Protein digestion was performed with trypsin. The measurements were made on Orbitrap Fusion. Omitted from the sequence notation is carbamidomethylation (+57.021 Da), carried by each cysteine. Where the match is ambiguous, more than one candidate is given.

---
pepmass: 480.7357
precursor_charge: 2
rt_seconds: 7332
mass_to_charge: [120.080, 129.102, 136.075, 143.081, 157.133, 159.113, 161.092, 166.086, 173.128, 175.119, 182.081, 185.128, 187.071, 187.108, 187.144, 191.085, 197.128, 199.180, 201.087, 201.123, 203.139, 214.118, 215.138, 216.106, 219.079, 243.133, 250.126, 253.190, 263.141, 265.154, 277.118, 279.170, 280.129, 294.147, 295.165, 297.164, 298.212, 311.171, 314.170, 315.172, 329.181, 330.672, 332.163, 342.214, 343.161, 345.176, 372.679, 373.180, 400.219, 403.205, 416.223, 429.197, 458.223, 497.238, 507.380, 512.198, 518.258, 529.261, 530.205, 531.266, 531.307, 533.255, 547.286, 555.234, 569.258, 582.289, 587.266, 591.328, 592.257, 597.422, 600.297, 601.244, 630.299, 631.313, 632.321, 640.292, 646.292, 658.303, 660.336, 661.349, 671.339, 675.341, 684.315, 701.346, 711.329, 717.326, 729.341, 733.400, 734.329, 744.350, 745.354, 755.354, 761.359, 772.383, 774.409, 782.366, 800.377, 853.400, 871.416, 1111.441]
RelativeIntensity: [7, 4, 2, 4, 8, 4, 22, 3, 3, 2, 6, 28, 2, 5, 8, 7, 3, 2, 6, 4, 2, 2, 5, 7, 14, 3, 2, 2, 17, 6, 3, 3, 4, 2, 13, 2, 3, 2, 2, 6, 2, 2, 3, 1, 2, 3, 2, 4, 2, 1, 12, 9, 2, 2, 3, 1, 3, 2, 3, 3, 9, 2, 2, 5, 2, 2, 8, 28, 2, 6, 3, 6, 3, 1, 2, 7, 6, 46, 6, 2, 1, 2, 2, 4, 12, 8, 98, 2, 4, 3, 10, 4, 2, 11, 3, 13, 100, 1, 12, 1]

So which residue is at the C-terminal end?
A, that is, alanine.

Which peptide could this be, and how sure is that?
1. KAEEEAAAAA (0.99)

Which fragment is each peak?
y(2)-H2O 143.081; y(2) 161.092; int(AE) 201.087; y(3)-H2O 214.118; b(3)-H2O 311.171; b(3) 329.181; int(EAAA) 343.161; b(4) 458.223; b(5)-H2O 569.258; b(5) 587.266; b(6)-H2O 640.292; b(6) 658.303; a(7) 701.346; b(7)-H2O 711.329; b(7) 729.341; a(8) 772.383; b(8)-H2O 782.366; b(8) 800.377; b(9)-H2O 853.400; b(9) 871.416

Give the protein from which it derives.
Small ribosomal subunit protein bS16 (rpsP, A0A0V8RT12), residues 126 to 135.

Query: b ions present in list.
b3, b4, b5, b6, b7, b8 and b9.

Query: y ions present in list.
y2.

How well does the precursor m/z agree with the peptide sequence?
Taking 480.7353 as the calculated m/z, the error equals +0.9 ppm.